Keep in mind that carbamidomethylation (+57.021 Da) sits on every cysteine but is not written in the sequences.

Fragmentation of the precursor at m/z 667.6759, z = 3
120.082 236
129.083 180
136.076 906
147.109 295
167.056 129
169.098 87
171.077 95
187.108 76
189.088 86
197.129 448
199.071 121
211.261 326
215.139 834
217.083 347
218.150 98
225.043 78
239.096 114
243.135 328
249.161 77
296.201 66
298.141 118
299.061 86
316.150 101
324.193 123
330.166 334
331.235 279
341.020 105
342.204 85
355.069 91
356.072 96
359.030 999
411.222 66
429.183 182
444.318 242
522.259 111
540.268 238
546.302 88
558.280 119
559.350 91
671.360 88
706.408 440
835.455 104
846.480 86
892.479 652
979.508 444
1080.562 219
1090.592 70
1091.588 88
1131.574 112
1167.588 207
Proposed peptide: EIVSELYSTSGEFDLLAK
Assignment confidence: very high, 99%
Close rivals: none found
Formula: C90H141N19O32
Error: +3.4 ppm
Cleavages seen: 14 of 17
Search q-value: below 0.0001
Source protein: Transcriptional regulator, hypothetical (BruAb1_0100, Q57FR8)
Organism: Brucella abortus
Explained peaks: 120.082 (immonium F), 136.076 (immonium Y), 169.098 (int. VS-H2O), 171.077 (int. ST-H2O), 187.108 (int. VS), 189.088 (int. ST), 199.071 (int. SE-H2O), 215.139 (a2), 217.083 (int. SE), 218.150 (y2), 243.135 (b2), 298.141 (int. VSE-H2O), 316.150 (int. VSE), 324.193 (b3-H2O), 330.166 (int. SEL), 331.235 (y3), 342.204 (b3), 411.222 (b4-H2O), 444.318 (y4), 540.268 (b5-H2O), 558.280 (b5), 559.350 (y5), 671.360 (b6), 706.408 (y6), 835.455 (y7), 892.479 (y8), 979.508 (y9), 1080.562 (y10), 1167.588 (y11)

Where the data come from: The origin of the sample is Brucella abortus. Sample details: strain: 104-M; material: cells. The protease used was trypsin. Instrument of acquisition: Q Exactive.